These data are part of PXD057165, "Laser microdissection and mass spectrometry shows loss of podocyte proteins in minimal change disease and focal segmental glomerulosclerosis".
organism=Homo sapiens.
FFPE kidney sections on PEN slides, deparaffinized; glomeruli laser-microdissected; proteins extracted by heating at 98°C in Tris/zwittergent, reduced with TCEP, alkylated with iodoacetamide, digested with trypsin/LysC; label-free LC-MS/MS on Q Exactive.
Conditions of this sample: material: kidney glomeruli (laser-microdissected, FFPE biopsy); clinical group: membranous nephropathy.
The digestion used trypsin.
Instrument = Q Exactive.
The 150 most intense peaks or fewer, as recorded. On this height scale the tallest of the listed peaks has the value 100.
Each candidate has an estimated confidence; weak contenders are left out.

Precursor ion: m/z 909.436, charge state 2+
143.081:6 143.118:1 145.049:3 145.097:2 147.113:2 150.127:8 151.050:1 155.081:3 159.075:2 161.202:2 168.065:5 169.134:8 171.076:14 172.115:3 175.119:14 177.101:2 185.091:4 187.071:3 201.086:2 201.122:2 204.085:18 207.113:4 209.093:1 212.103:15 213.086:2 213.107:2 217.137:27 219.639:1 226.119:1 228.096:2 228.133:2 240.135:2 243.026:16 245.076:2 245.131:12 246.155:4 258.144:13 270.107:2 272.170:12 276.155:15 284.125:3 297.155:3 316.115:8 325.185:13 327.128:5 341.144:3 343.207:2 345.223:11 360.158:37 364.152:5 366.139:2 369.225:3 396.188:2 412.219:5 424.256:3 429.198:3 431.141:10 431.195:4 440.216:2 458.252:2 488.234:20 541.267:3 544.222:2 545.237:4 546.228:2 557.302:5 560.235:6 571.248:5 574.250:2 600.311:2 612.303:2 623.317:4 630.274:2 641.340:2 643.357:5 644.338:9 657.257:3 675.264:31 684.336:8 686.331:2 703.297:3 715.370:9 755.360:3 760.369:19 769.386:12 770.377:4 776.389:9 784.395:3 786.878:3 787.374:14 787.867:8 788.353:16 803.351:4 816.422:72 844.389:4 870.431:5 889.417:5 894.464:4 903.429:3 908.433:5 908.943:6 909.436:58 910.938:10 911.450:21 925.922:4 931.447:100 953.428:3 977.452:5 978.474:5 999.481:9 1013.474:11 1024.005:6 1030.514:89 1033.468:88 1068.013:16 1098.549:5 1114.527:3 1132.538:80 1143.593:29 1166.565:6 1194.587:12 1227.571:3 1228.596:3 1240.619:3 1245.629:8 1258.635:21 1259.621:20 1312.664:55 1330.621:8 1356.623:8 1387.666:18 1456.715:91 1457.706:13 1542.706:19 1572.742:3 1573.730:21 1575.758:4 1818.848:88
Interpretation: MLDAEDIVN(+0.98)TARPDEK - confident
Modifications: deamidation on N9
Calculated monoisotopic mass: 1816.8513 Da
Intensity explained: 42%
Bonds covered: 13 of 15
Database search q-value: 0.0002
Species: Homo sapiens
Observed mass: 1816.857 Da
Assignments: {"931.45": "y_8", "1030.51": "y_9", "816.42": "y_7", "909.44": "precursor²⁺", "360.16": "b_3", "675.26": "b_6", "1143.59": "y_10", "217.14": "a_2", "1258.64": "y_11", "1573.73": "y_14", "488.23": "y_4", "1542.71": "b_14", "1387.67": "y_12", "788.35": "b_7", "276.16": "y_2", "787.37": "y_14²⁺", "258.14": "y_2-H2O", "245.13": "b_2", "431.14": "internal DAED", "644.34": "y_5", "715.37": "y_6", "316.12": "internal DAE", "1330.62": "b_12", "560.24": "b_5", "185.09": "internal PD-CO", "431.20": "b_4", "429.20": "internal LDAE", "187.07": "internal DA", "1240.62": "y_11-H2O", "657.26": "b_6-H2O", "213.09": "internal PD", "245.08": "internal ED", "159.08": "internal DA-CO", "147.11": "y_1", "201.09": "internal AE"}